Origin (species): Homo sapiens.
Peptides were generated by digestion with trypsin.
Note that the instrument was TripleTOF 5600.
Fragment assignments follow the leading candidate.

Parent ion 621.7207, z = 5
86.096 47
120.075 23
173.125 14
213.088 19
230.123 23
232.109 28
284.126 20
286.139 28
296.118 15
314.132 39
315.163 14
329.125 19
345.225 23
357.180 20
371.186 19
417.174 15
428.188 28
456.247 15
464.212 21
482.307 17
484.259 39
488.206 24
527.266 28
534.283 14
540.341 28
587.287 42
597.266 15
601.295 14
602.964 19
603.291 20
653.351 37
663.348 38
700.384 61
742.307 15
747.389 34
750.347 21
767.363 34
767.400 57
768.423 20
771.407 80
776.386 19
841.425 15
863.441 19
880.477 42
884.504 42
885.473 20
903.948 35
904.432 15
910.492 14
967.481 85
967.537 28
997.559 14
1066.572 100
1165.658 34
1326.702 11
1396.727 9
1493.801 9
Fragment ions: 86.096 immonium L/I; 213.088 internal PD; 286.139 internal GVE; 345.225 y3; 357.180 internal GVEA; 417.174 b4; 484.259 y9^2; 527.266 internal PAC[Carbamidomethyl]VV; 587.287 b6; 602.964 y17^3; 653.351 y6; 663.348 y12^2; 747.389 y14^2; 767.400 y7; 771.407 b8; 863.441 y8-NH3; 880.477 y8; 884.504 b9; 903.948 y17^2; 997.559 b10; 1066.572 y10; 1165.658 y11; 1396.727 y13
Proposed peptides:
- MGVEAVIALLEATPDTPAC[Carbamidomethyl]VVSLNGNHAVR, 0.99
Modifications: carbamidomethylation on C19
Monoisotopic mass: 3103.5794 Da
Intensity explained: 51%
Cleavages seen: 16 of 29
Source protein: ATP-dependent 6-phosphofructokinase, platelet type (PFKP, Q01813)
Species: Homo sapiens
Measured neutral mass: 3103.567 Da
Order taken from the database: M1-E4, A5-V6, I7-A8, E11-T13, P14-T16, G25-H27, A28-R30